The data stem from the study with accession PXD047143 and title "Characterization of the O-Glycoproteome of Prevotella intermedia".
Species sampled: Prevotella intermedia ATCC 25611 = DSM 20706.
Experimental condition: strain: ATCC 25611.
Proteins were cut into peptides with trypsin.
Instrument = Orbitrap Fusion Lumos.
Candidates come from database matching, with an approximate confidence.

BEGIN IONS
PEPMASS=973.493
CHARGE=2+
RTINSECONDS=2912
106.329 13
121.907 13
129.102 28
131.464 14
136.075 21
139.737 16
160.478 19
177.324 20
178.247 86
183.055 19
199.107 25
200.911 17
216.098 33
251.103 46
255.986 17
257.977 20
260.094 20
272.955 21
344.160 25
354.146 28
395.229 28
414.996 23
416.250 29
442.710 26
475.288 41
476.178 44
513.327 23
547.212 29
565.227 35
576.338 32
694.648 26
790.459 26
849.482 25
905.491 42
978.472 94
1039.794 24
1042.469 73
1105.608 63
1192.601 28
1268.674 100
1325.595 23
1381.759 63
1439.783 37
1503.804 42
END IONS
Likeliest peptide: DYNTALYTVDLTTGAVTK (confidence 0.90)
Intensity explained: 38% | Bond coverage: 7 of 17 | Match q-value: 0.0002 | Precursor neutral mass: 1944.971 Da | Order not shown by the fragments: D1-A5, T8-V9, L11-T12, G14-K18
Interpreted peaks: y5 475.288 | y6 +T 576.338 | y8 +LT 790.459 | y9 +D 905.491 | y11 +TV 1105.608 | y12 +Y 1268.674 | y13 +L 1381.759 | b5 565.227 | y1-H2O 129.102 | b4-H2O 476.178 | b5-H2O 547.212 | a2 251.103 | immonium Y 136.075